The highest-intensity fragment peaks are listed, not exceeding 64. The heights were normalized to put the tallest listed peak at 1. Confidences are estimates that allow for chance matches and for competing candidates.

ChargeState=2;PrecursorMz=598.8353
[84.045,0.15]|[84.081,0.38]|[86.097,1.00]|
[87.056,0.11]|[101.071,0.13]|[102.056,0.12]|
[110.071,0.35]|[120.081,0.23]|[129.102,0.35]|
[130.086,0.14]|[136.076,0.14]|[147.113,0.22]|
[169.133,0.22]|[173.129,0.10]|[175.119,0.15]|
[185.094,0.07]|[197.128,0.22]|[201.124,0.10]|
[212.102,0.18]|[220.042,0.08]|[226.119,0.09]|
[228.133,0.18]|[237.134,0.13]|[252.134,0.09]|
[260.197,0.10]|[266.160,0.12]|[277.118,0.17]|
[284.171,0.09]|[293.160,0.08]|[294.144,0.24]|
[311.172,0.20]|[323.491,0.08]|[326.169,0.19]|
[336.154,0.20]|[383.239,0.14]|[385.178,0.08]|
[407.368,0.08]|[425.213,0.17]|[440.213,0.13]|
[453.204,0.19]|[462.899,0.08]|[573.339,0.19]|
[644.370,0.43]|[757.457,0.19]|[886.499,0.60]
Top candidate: NPVEIAQNAIK (firm, 99%)
Modifications: none; Theoretical neutral mass: 1195.6561 Da; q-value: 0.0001; Protein: Signal recognition particle protein (ffh, A0A1M5KVF0); Taxon: Flavobacterium johnsoniae; Precursor neutral mass: 1195.656 Da; Residues whose order the peaks leave open: N1-P2, Q7-A9
Fragment annotation: 84.045 (imm. E-H2O) | 84.081 (imm. K-NH3) | 86.097 (imm. L/I) | 87.056 (a1+) | 101.071 (imm. Q) | 102.056 (imm. E) | 129.102 (y1-H2O+) | 130.086 (y1-NH3+) | 147.113 (y1+) | 169.133 (internal PV-CO) | 197.128 (internal PV) | 212.102 (b2+) | 260.197 (y2+) | 293.160 (b3-H2O+) | 294.144 (b3-NH3+) | 311.172 (b3+) | 326.169 (internal PVE) | 440.213 (b4+) | 573.339 (y5+) | 644.370 (y6+) | 757.457 (y7+) | 886.499 (y8+)

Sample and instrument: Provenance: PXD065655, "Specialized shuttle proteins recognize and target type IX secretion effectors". Source organism: Flavobacterium johnsoniae. Conditions of this sample: strain: CJ1827 (streptomycin-resistant derivative of ATCC 17061); material: cell lysate; medium: Casitone Yeast Extract (CYE); extract: anti-GFP co-immunoprecipitation after DSSO cross-linking. The digestion used trypsin. These spectra were measured on Q Exactive Plus. Where isotope peaks gave a fragment's charge, it was converted to its singly charged m/z.